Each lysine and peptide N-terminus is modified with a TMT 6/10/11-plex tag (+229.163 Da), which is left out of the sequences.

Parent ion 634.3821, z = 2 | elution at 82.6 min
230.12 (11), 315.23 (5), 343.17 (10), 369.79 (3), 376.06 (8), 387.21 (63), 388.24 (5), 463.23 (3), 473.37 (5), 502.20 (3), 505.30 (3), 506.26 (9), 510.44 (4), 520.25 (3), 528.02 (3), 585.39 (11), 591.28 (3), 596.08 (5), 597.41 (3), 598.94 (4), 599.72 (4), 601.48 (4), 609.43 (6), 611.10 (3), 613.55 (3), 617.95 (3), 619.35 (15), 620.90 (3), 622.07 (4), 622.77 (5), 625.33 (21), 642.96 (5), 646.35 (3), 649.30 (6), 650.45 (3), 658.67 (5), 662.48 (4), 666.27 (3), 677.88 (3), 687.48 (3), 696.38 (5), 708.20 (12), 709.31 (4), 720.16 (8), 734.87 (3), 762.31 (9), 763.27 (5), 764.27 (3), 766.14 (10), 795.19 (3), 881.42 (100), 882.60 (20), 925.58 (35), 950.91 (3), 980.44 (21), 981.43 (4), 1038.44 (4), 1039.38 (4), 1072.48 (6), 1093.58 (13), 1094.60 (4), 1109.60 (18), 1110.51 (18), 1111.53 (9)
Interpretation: LYLFDVLR [99%]
Modified residues: only the fixed ones | Chemical formula: C59[13C]4H99N12[15N]O14 | Theoretical neutral mass: 1266.7539 Da | Mass error: -3.4 ppm | Matched intensity: 61% | Cleavages seen: 7 of 7 | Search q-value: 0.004 | Protein: Asparagine synthetase [glutamine-hydrolyzing] (ASNS, P08243) | Protein's organism: Homo sapiens | Neutral mass: 1266.750 Da
Peak annotations: a1 at 315.23; b1 at 343.17; y3 at 387.21; y3+i at 388.24; y7(2+) at 463.23; y4 at 502.20; b2 at 506.26; a3 at 591.28; b3-H2O at 601.48; b3 at 619.35; prec-H2O(2+) at 625.33; y5 at 649.30; y5+i at 650.45; y6 at 762.31; y6+i at 763.27; b5 at 881.42; b5+i at 882.60; y7 at 925.58; b6 at 980.44; b6+i at 981.43; b7 at 1093.58; b7+i at 1094.60

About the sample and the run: Sample origin: Homo sapiens. Sample conditions: material: nuclear lysate; extract: streptavidin enrichment of biotin-tagged chromatin proteins. The enzyme used for digestion was trypsin. Acquired on LTQ Orbitrap with CID. Fragment masses are of low resolution, good to about 0.5 m/z.